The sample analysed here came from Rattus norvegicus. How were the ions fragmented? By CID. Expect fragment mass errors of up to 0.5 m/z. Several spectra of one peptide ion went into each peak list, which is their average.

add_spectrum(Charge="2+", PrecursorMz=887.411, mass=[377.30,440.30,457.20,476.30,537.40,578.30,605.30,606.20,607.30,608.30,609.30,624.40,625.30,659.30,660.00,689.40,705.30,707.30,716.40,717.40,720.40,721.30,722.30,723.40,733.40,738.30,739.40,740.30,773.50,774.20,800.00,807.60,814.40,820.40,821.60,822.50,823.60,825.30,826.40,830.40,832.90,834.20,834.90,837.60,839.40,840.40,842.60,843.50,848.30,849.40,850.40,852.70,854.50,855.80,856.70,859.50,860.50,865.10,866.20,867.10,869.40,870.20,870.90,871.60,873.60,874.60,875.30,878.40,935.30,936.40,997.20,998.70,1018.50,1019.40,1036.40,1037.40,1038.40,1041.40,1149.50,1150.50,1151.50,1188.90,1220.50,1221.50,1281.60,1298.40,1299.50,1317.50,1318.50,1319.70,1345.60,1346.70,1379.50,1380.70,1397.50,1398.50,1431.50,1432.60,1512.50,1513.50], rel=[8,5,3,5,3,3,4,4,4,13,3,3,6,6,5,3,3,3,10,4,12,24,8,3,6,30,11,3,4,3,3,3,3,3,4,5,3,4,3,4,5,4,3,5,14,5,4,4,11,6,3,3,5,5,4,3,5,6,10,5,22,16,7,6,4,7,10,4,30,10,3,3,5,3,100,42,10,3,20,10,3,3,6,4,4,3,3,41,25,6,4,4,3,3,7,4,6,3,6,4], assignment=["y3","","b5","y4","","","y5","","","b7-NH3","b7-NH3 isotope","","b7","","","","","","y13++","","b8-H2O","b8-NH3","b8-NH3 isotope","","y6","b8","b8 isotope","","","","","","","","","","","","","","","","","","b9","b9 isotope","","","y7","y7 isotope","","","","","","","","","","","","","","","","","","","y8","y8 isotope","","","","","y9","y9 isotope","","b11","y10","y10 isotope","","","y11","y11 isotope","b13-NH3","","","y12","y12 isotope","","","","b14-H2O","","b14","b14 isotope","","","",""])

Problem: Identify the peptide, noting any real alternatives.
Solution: GGIDNPAITSDQEVDDK [high, 99%]

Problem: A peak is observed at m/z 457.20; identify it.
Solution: The peak at m/z 457.20 belongs to b5, i.e. the first 5 residues (GGIDN), charge 1+.

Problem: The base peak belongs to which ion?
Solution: mz=1036.40; ion=y9; description=the last 9 residues (TSDQEVDDK), charge 1+

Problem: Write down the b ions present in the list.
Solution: b5, b7, b8, b9, b11 and b14.